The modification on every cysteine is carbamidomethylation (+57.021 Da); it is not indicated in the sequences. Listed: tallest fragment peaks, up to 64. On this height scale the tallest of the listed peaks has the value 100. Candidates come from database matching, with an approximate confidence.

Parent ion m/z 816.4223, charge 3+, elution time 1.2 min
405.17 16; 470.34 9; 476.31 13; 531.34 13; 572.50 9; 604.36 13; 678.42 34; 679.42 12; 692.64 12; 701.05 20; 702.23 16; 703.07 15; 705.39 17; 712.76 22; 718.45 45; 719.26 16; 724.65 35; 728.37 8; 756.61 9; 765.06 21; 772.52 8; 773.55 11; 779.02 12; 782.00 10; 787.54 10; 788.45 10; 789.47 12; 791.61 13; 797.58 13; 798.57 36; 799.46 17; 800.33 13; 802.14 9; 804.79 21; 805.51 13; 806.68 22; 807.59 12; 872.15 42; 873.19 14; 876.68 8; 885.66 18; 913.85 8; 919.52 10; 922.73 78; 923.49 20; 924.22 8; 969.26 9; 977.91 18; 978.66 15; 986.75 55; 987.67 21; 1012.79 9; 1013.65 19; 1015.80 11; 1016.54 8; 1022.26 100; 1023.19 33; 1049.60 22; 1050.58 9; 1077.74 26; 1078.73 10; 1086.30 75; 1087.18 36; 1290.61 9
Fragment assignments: {"531.34": "y5", "678.42": "y6", "791.61": "y7", "572.50": "y10²⁺", "701.05": "y12²⁺", "872.15": "y15²⁺", "922.73": "y16²⁺", "986.75": "y17²⁺", "1022.26": "y18²⁺", "1086.30": "y19²⁺", "724.65": "y19³⁺", "779.02": "y20³⁺", "405.17": "b3", "476.31": "b4", "604.36": "b5", "705.39": "b6", "885.66": "b15²⁺", "765.06": "y13²⁺ or b13²⁺", "919.52": "y8 or b8", "679.42": "y6 iso1"}
Potential peptides:
#1 LYQAQTLTQQESHQLFSAVVR (99%)
Modifications: none; Formula: C108H171N31O34; Calculated monoisotopic mass: 2446.2605 Da; Matched intensity: 47%; Bond coverage: 11 of 20; Measured neutral mass: 2446.245 Da

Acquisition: The sample was digested using trypsin. Data were collected on LTQ Orbitrap Velos. Expect fragment mass errors of up to 0.5 m/z.